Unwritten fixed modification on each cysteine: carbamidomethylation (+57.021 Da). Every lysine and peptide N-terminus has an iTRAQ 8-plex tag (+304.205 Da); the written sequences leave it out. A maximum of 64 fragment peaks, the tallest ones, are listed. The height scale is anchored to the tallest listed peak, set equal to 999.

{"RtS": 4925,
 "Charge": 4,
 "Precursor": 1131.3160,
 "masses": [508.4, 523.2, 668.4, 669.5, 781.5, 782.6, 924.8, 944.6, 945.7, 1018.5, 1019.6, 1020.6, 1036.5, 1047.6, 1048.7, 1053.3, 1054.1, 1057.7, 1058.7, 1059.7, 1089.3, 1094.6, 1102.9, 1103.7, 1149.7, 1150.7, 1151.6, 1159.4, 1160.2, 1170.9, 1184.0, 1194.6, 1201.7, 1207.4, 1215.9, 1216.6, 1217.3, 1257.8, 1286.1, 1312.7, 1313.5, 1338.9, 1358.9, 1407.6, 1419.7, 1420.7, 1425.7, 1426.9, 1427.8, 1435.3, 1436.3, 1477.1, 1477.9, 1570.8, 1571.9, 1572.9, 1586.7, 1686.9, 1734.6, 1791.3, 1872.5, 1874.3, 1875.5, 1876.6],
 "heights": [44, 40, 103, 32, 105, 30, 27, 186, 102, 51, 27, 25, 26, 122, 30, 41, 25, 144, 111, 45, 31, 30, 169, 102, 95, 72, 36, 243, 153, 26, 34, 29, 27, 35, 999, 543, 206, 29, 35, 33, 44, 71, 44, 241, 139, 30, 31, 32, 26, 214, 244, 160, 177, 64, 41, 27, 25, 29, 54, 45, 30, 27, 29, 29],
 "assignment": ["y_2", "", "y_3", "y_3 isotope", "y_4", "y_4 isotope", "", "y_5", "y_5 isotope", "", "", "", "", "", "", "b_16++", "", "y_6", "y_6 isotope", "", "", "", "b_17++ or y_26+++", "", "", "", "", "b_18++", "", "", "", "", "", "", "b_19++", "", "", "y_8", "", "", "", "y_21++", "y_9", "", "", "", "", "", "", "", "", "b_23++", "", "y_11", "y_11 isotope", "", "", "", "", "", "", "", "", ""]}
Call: NM[Oxidation]QEPIALHEM[Oxidation]DTSNGVLLPFYDPDTSIIYLCGK (prob. 98%)
Mods: oxidation on M2 and oxidation on M11 | Formula: C186[13C]14H313N47[15N]2O63S3 | Calculated monoisotopic mass: 4521.2367 Da | Precursor error: -0.4 ppm | From protein: Coronin (Coro1c, A6J220) | Stretches of unproven order: N1-T13, S14-G16, V17-L18, P20-D23, P24-D25, S27-I28, G33-K34

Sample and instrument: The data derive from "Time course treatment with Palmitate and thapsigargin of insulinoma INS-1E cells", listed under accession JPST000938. Sample origin: Rattus rattus. The sample: material: INS-1E insulinoma cells; strain: INS-1E. Cleaved with trypsin. The mass spectrometer used was LTQ Orbitrap Velos, with CID as the fragmentation method. Fragment m/z values are accurate only to about 0.5.